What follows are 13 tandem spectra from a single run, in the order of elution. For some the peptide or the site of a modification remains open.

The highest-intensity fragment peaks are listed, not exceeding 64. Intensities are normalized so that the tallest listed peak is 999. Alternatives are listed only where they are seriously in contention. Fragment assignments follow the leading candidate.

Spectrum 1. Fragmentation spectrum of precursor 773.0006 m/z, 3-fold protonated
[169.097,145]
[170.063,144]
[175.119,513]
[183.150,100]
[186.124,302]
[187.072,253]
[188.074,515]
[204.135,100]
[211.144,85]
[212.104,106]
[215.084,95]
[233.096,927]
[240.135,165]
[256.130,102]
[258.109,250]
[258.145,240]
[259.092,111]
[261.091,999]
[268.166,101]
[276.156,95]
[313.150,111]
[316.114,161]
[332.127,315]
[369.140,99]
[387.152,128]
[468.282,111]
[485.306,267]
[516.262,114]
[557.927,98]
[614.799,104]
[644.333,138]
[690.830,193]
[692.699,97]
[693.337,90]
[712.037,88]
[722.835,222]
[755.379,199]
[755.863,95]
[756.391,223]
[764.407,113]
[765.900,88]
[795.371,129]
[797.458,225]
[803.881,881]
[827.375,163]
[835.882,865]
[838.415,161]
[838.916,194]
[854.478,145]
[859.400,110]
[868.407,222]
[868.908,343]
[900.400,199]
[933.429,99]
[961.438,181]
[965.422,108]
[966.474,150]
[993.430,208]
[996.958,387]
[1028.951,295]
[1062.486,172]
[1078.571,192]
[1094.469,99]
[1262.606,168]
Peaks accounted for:
175.119	y1
233.096	a2
258.109	int(EAG)
261.091	b2
316.114	int(GEE)
332.127	b3
387.152	int(EAGE)
468.282	y3
614.799	y11 2+
722.835	y13 2+
803.881	y15-CH4SO 2+
827.375	y15-NH3 2+
835.882	y15 2+
868.407	y16-CH4SO 2+
868.908	y16-CH4SO 2+ isotope
900.400	y16 2+
961.438	y18-CH4SO 2+
993.430	y18 2+
996.958	y19-CH4SO 2+
1028.951	y19 2+
Suggested sequence: MEAGEEPESEAAM[Oxidation]AAAEEHRR (prob. 90%)
Mods: oxidation on M13
Precursor error: +2.3 ppm
Explained intensity: 53%
Precursor neutral mass: 2315.980 Da

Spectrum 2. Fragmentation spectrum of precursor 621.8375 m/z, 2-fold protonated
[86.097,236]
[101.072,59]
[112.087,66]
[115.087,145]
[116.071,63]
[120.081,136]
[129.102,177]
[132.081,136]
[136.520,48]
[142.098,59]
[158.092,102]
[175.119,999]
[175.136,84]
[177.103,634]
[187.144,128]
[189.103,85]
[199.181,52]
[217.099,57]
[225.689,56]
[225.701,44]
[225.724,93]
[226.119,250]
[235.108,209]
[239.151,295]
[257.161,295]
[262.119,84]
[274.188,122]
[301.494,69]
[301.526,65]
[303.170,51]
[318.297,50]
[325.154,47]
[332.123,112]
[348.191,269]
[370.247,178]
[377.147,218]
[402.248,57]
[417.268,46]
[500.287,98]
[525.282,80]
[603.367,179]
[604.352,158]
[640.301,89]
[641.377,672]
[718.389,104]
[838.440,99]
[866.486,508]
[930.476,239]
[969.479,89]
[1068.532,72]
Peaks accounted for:
112.087	R-NH3 immonium
129.102	a1
158.092	y1-NH3
175.119	y1
257.161	y2-NH3
274.188	y2
525.282	b4
603.367	y5
640.301	b5
718.389	y6
838.440	b7
930.476	y8
969.479	b8
1068.532	b9
Suggested sequence: [Carbamidomethyl]-VRPDDVVMVR (prob. 65%); else something unlisted (prob. 35%)
Precursor neutral mass: 1241.660 Da

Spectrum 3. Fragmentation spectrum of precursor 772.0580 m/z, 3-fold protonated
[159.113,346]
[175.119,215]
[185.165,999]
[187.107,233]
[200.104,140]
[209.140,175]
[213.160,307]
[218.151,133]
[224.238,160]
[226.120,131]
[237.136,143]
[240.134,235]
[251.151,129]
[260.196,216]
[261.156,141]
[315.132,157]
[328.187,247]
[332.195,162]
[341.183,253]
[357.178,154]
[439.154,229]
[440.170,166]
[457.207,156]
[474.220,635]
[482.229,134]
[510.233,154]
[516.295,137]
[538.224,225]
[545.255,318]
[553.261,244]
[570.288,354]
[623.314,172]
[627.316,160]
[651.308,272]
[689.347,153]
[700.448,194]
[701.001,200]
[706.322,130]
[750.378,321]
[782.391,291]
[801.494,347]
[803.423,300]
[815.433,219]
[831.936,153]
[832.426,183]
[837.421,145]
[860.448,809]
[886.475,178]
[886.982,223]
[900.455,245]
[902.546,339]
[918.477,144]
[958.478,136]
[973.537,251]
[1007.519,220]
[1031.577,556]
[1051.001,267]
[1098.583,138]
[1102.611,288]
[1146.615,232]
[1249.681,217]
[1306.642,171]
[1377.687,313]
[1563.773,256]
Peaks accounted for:
159.113	int(VS-CO)
185.165	a2
187.107	int(VS)
209.140	int(HV-CO)
213.160	b2
237.136	int(HV)
260.196	y2
328.187	b3
439.154	int(DADH)
516.295	y9 2+
623.314	a6
651.308	b6
689.347	y12 2+
700.448	y6
701.001	y19 3+
706.322	b13 2+
750.378	b7
782.391	y14 2+
801.494	y7
831.936	y15 2+
837.421	b8
900.455	y16 2+
902.546	y8
918.477	b9-H2O
1007.519	b10
1031.577	y9
1051.001	y19 2+
1146.615	y10
1306.642	y11
1377.687	y12
1563.773	y14
Suggested sequence: LVDADHVSVAC[Carbamidomethyl]DETTGRVQLK isolated at M+1 (prob. 99%)
Mods: carbamidomethylation on C11
Explained intensity: 52%
Precursor neutral mass: 2313.152 Da (M+1 peak)

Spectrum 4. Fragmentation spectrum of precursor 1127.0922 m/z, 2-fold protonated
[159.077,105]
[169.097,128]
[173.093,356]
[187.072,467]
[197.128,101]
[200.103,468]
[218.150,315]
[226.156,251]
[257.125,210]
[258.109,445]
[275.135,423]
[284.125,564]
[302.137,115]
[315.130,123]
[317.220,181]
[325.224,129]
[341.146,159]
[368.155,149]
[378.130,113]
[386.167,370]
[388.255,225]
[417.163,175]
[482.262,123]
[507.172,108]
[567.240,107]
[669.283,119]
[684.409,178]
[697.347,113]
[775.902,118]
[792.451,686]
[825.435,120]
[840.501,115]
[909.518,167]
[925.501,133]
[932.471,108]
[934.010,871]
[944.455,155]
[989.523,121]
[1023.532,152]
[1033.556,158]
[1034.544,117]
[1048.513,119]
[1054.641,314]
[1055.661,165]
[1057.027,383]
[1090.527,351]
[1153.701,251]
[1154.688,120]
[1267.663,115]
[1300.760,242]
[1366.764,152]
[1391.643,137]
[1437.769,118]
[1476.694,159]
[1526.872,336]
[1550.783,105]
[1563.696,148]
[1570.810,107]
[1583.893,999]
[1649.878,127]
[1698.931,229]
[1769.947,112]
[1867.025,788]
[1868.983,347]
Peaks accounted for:
159.077	a2
169.097	int(PA)
187.072	b2
200.103	int(AQ)
218.150	y2
258.109	b3
284.125	int(PAD)
315.130	int(DAQ)
317.220	y3
341.146	int(PADG)
368.155	b4-H2O
386.167	b4
388.255	y4
567.240	int(PADGPE)
669.283	b7
684.409	y8
792.451	y16 2+
840.501	y9
925.501	y19-NH3 2+
934.010	y19 2+
989.523	y20-NH3 2+
1033.556	y21 2+
1054.641	y11
1153.701	y12
1300.760	y13
1526.872	y15
1550.783	b15-H2O
1583.893	y16
1698.931	y17
1769.947	y18
1867.025	y19
Suggested sequence: ADAQPADGPEFVTLRGPAAAVAK isolated at M+1 (prob. 99%)
Mods: none
Explained intensity: 63%
Protein: Multifunctional oxoglutarate decarboxylase/oxoglutarate dehydrogenase thiamine pyrophosphate-binding subunit/dihydrolipoyllysine-residue succinyltransferase subunit (OGH68_24680, A0ABY6IBF5)
Precursor neutral mass: 2252.170 Da (M+1 peak)

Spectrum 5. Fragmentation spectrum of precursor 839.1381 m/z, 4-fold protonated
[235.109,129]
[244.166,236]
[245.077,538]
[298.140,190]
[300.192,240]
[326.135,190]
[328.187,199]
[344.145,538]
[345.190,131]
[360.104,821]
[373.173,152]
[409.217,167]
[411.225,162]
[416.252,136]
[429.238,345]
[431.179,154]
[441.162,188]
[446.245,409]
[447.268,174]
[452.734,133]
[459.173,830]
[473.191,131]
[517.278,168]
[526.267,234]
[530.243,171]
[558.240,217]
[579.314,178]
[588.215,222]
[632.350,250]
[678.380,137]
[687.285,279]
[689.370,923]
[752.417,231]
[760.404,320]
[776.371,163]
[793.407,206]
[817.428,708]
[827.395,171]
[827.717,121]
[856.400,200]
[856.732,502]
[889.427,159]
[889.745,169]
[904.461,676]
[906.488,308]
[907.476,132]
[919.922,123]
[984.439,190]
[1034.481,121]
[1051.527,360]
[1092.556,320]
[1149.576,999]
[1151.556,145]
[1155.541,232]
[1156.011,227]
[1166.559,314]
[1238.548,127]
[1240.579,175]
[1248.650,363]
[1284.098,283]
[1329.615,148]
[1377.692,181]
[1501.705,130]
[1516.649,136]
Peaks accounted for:
235.109	int(AY)
245.077	int(DE)
326.135	b3-H2O
328.187	int(VEV)
344.145	b3
345.190	y8 2+
360.104	int(DED)
373.173	int(EVSG)
409.217	y10 2+
431.179	a4
441.162	b4-H2O
447.268	y4
452.734	y11 2+
459.173	b4
473.191	int(EDVE)
526.267	y12 2+
530.243	a5
558.240	b5
632.350	y7
687.285	b6
689.370	y8
760.404	y9
817.428	y10
827.395	y25 3+
856.400	y26 3+
856.732	y26 3+ isotope
889.427	y27 3+
904.461	y11
919.922	y19 2+
984.439	y20 2+
1051.527	y12
1155.541	y23 2+
1166.559	y13
1240.579	y25 2+
1284.098	y26 2+
1329.615	y14
1501.705	y16
1516.649	b31-H2O 2+
Suggested sequence: VDEDVEVSGIDQVEHAETAYDFSGAGGGAGSRK isolated at M+1 (prob. 99%)
Mods: none
Explained intensity: 65%
Protein: Ammonium transporter (OGH68_26500, A0ABY6IFH4)
Precursor neutral mass: 3352.523 Da (M+1 peak)

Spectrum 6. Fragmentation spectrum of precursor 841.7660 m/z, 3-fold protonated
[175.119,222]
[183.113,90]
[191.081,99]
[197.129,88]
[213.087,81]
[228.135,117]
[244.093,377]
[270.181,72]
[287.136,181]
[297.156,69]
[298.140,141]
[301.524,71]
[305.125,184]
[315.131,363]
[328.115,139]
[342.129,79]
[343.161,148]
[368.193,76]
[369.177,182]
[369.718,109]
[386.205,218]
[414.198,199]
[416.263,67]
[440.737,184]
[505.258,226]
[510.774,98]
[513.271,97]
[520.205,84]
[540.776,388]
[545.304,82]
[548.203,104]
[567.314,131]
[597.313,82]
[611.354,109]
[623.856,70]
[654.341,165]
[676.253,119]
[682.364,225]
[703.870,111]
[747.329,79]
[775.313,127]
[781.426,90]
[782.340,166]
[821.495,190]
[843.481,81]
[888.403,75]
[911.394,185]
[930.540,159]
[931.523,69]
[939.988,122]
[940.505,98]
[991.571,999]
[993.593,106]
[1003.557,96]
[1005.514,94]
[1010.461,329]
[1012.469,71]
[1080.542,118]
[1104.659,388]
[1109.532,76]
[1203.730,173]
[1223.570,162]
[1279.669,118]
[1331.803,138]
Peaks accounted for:
175.119	y1
244.093	b3
270.181	int(AVV)
287.136	a4
315.131	b4
328.115	int(PDD)
343.161	int(GDAV)
386.205	a5
414.198	b5
416.263	y3
513.271	b6
545.304	y4
548.203	int(PDDGY)
682.364	y5
781.426	y6
939.988	y16 2+
991.571	y8
1005.514	y17 2+
1104.659	y9
1109.532	b21-NH3 2+
1203.730	y10
1331.803	y11
Suggested sequence: AGDAVVMPDDGYQVLPLVHEQLR isolated at M+1 (prob. 99%)
Mods: none
Explained intensity: 46%
Precursor neutral mass: 2522.276 Da (M+1 peak)

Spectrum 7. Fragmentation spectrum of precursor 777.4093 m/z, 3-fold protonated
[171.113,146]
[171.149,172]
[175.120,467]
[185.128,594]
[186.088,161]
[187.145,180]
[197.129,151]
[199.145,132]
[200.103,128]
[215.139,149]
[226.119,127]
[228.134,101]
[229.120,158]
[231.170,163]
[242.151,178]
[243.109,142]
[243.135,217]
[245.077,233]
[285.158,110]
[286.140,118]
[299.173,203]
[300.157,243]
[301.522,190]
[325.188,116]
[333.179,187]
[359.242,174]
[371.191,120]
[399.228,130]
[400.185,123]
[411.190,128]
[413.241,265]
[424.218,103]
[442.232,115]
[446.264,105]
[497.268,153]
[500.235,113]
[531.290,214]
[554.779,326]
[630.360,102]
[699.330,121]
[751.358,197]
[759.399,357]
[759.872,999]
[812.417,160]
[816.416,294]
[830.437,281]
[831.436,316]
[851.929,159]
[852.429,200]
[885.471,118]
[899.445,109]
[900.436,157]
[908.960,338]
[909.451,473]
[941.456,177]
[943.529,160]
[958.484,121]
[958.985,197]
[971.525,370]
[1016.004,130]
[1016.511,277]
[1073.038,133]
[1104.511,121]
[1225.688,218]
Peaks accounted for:
175.120	y1
185.128	b2
285.158	int(VNA)
299.173	int(NAL)
300.157	int(ALD)
359.242	y3
399.228	int(ALDV)
400.185	int(DVNA)
411.190	int(PPTD)
413.241	b4
442.232	int(LDVN)
497.268	y7 2+
554.779	y8 2+
751.358	y12-NH3 2+
759.872	y12 2+
816.416	y13 2+
830.437	b15-H2O 2+
851.929	y14 2+
852.429	y14 2+ isotope
900.436	y15-NH3 2+
908.960	y15 2+
958.484	y16 2+
958.985	y16 2+ isotope
1016.004	y17 2+
1016.511	y17 2+ isotope
Suggested sequence: LALDVNALPPTDDRWYEALR isolated at M+2 (prob. 95%)
Mods: none
Explained intensity: 49%
Protein: Lipid II isoglutaminyl synthase (glutamine-hydrolyzing) subunit GatD (gatD, A0ABY6I1R1)
Precursor neutral mass: 2329.206 Da (M+2 peak)

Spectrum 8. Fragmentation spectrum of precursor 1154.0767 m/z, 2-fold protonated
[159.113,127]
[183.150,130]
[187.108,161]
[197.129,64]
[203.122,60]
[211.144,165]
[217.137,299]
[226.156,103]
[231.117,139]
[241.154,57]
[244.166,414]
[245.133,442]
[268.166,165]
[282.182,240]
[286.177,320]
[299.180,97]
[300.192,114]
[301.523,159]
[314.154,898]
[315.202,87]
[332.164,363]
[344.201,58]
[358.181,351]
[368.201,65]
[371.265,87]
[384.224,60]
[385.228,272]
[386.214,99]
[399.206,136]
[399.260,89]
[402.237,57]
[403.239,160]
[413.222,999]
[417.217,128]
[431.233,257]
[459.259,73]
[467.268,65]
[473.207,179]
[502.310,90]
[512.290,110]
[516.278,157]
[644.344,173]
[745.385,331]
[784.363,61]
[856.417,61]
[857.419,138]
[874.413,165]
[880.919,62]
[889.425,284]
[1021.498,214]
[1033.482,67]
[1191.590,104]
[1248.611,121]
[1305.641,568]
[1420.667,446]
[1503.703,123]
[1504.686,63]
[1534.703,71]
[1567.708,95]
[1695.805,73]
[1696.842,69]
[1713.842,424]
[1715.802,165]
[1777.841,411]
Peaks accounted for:
159.113	int(SV-CO)
183.150	int(PL-CO)
187.108	int(SV)
197.129	int(VP)
211.144	int(PL)
217.137	a2
226.156	y2-H2O
244.166	y2
245.133	b2
268.166	int(SVV-H2O)
282.182	int(LSV-H2O)
286.177	int(SVV)
300.192	int(LSV)
314.154	b3-H2O
315.202	y3
332.164	b3
358.181	int(PLM[Oxidation])
384.224	y4-H2O
399.260	int(LSVV)
402.237	y4
403.239	a4
413.222	b4-H2O
431.233	b4
459.259	y5
473.207	int(PLM[Oxidation]N[Deamidated])
512.290	b5-H2O
516.278	y6
644.344	y8
745.385	y9
784.363	y17 2+
856.417	y10-H2O
874.413	y10
880.919	y19-NH3 2+
889.425	y19 2+
1021.498	y11
1191.590	y13
1248.611	y14
1305.641	y15
1420.667	y16
1503.703	y17-CH4SO
1567.708	y17
1713.842	y19-CH4SO
1777.841	y19
Suggested sequence: MLSVVPLM[Oxidation]N[Deamidated]GGGLFETGAGGSAPK (prob. 90%)
Mods: oxidation on M8 and deamidation on N9
Precursor error: +4.4 ppm
Explained intensity: 83%
Protein: Isocitrate dehydrogenase [NADP] (OGH68_02870, A0ABY6I0M4)
Precursor neutral mass: 2306.139 Da

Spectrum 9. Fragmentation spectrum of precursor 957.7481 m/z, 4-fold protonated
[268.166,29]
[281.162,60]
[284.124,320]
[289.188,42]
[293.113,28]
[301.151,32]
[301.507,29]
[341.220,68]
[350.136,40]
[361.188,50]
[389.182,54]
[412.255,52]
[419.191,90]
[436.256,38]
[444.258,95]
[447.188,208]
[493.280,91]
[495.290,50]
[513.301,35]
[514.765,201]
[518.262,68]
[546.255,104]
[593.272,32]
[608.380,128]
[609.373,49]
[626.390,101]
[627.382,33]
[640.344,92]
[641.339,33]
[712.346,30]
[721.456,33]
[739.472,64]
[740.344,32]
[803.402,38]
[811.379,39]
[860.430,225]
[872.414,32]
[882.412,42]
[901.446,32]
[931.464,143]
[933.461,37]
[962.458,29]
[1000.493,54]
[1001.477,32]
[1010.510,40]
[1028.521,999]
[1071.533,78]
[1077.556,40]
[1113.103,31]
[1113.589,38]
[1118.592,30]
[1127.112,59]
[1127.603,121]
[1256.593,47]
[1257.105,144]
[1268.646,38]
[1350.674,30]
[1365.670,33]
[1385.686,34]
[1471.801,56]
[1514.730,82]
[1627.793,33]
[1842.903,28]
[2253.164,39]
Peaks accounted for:
268.166	int(VPA)
284.124	int(PGE)
289.188	y3
293.113	int(EY)
301.151	int(QAT)
341.220	b3
350.136	int(GEY)
389.182	int(PAGY)
412.255	b4
436.256	y4
447.188	int(PGEY)
493.280	y5
495.290	b5-H2O
513.301	b5
514.765	y10 2+
546.255	int(PGEYV)
593.272	int(PAGYFG)
608.380	b6-H2O
609.373	b6-NH3
626.390	b6
640.344	y6
721.456	b7-H2O
739.472	b7
803.402	y7
860.430	y8
931.464	y9
1028.521	y10
1077.556	b20 2+
1118.592	b21-NH3 2+
1127.112	b21 2+
1127.603	y11
1268.646	b24 2+
2253.164	b21
Suggested sequence: VLQATLIENTVAKKDEDGEVVPGEYVPAGYFGFAAK isolated at M+2 (prob. 90%)
Mods: none
Explained intensity: 71%
Precursor neutral mass: 3826.963 Da (M+2 peak)

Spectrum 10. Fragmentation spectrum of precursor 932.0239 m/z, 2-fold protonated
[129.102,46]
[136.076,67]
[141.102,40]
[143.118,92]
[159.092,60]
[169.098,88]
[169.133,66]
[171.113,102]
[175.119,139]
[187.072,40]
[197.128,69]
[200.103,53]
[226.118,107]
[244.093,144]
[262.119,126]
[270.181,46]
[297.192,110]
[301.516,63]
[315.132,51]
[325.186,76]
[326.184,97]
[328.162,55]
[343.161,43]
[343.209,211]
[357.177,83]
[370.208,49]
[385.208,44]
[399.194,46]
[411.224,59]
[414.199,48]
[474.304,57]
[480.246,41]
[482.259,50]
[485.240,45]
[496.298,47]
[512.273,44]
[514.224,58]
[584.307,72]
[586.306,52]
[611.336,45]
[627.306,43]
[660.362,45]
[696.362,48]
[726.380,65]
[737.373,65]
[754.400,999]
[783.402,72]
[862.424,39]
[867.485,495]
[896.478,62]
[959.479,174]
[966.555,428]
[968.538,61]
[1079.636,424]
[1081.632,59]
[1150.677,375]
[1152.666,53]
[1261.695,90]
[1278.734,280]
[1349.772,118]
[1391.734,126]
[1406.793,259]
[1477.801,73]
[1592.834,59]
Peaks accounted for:
141.102	int(PA-CO)
143.118	a2
159.092	W immonium
169.098	int(PA)
171.113	b2
175.119	y1
187.072	int(DA)
200.103	int(AQ)
226.118	int(PAG)
244.093	int(DAG)
270.181	b3
315.132	int(DAGA)
326.184	y3-NH3
328.162	int(AGAQ)
343.161	int(VDAG)
343.209	y3
385.208	b4
584.307	b7
586.306	y5
737.373	y7-NH3
754.400	y7
783.402	b9
867.485	y8
896.478	b10
966.555	y9
1079.636	y10
1150.677	y11
1261.695	y12-NH3
1278.734	y12
1349.772	y13
1406.793	y14
Suggested sequence: GLVDAGAQALVIPAGWPAR isolated at M+1 (prob. 99%)
Mods: none
Explained intensity: 71%
Precursor neutral mass: 1862.033 Da (M+1 peak)

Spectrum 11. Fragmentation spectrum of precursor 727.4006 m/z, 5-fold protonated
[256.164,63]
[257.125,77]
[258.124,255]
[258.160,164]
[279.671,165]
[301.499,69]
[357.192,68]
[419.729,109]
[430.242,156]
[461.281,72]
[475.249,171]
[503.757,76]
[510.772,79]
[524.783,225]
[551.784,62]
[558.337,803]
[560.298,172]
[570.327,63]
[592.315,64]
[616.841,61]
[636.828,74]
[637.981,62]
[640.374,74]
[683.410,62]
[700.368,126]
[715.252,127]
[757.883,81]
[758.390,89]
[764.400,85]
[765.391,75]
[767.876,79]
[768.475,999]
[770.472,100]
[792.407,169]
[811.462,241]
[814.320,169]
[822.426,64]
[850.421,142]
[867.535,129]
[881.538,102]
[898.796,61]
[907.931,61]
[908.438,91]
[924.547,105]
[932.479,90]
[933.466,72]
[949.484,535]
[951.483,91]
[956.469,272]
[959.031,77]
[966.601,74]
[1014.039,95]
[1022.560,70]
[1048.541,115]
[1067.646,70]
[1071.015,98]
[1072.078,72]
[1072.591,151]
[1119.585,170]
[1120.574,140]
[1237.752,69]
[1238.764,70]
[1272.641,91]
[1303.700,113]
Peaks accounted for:
256.164	b3
257.125	int(AGQ)
258.124	int(AW)
279.671	y5 2+
357.192	int(AWV)
461.281	y4
475.249	b11 2+
524.783	b12 2+
551.784	b13-NH3 2+
558.337	y5
560.298	b13 2+
592.315	b7
616.841	b14 2+
764.400	b9
768.475	y7
867.535	y8
949.484	b11
959.031	y18 2+
966.601	y9
1014.039	b21-H2O 2+
1048.541	b12
1067.646	y10
1072.591	y20 2+
1119.585	b13
1237.752	y12
1238.764	y12 isotope
1303.700	b15
Suggested sequence: IAAAHGATAGQVALAWVQQ[Deamidated]QADVHGLTVVPIPGTRK (prob. 45%); else IAAAHGATAGQVALAWVQQQ[Deamidated]ADVHGLTVVPIPGTRK (prob. 35%); else IAAAHGATAGQVALAWVQ[Deamidated]QQADVHGLTVVPIPGTRK (prob. 10%)
Precursor neutral mass: 3631.967 Da

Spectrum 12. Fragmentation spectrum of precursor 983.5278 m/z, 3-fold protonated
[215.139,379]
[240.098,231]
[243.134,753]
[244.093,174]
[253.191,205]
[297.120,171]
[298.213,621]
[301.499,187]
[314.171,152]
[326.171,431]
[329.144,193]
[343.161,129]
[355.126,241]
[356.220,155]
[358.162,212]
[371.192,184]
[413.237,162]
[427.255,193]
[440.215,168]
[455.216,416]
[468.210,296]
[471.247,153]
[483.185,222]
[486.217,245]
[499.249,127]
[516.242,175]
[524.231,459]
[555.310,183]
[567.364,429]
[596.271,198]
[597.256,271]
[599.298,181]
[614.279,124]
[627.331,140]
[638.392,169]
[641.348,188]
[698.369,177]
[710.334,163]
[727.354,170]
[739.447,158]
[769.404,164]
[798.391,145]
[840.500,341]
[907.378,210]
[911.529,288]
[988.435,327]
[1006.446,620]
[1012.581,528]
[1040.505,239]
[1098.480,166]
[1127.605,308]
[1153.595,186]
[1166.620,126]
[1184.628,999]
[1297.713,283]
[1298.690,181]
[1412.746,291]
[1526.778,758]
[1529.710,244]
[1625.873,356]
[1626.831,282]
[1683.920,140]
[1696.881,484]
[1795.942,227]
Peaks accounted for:
215.139	int(LE-CO)
243.134	int(LE)
244.093	int(GAD)
298.213	b3
329.144	int(VND)
343.161	int(NDL)
356.220	int(LLE)
358.162	int(DIE)
371.192	int(LEQ)
413.237	int(EIVA)
427.255	b4
471.247	int(DIEI)
555.310	b5
567.364	y4
638.392	y5
698.369	y13-NH3 2+
739.447	y6
798.391	b8
840.500	y7
911.529	y8
1012.581	y9
1040.505	b10
1127.605	y10
1153.595	b11
1166.620	y11-H2O
1184.628	y11
1297.713	y12
1412.746	y13
1526.778	y14
1625.873	y15
1696.881	y16
1795.942	y17
Suggested sequence: ALLEQGADIEIVAVNDLGDTATTAH[Carbamidomethyl]LLK (prob. 65%); else ALLEQGADIEIVAVNDLGDTATTAHLLK[Carbamidomethyl] (prob. 10%); else something unlisted (prob. 25%)
Localization is not certain.
Precursor neutral mass: 2947.562 Da

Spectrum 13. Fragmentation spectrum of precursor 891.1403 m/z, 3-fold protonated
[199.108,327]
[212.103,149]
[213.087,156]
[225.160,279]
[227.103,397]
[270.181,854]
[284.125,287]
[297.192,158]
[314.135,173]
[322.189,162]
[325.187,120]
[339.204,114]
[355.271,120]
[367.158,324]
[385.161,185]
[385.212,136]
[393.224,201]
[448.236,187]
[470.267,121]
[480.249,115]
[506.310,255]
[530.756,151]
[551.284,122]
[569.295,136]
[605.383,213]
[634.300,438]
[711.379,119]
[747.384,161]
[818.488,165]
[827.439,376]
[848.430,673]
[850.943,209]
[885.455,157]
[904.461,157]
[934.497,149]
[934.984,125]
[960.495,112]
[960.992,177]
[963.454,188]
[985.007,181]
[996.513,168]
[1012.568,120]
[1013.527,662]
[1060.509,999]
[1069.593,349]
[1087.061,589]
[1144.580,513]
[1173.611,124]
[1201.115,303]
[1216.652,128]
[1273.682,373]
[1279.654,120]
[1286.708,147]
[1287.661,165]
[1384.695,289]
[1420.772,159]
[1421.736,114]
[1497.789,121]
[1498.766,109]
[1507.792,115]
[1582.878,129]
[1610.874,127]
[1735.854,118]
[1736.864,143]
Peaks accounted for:
212.103	int(PGG)
213.087	int(PD)
270.181	b3
314.135	int(PDT)
325.187	int(LPGG)
385.212	int(GVLD)
448.236	y3
530.756	y9 2+
634.300	y5
747.384	y6
827.439	y15 2+
848.430	y7
934.497	y17 2+
963.454	y8
985.007	y18 2+
1013.527	y19 2+
1060.509	y9
1087.061	y20 2+
1144.580	y21 2+
1173.611	b11
1201.115	y22 2+
1286.708	b12
1287.661	y12
1384.695	y13
1497.789	b15
1610.874	b16
Suggested sequence: LGVLDFGTVDRLPGGLPDTIGEC[Carbamidomethyl]LR isolated at M+1 (prob. 99%)
Mods: carbamidomethylation on C23
Explained intensity: 54%
Protein: AarF/ABC1/UbiB kinase family protein (OGH68_24275, A0ABY6IEI9)
Precursor neutral mass: 2670.399 Da (M+1 peak)

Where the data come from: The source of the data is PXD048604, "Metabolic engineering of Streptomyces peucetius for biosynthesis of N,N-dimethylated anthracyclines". Taxon: Streptomyces peucetius subsp. caesius. Digestion of the proteins employed trypsin. The spectra come from Q Exactive HF, and fragmentation was by HCD.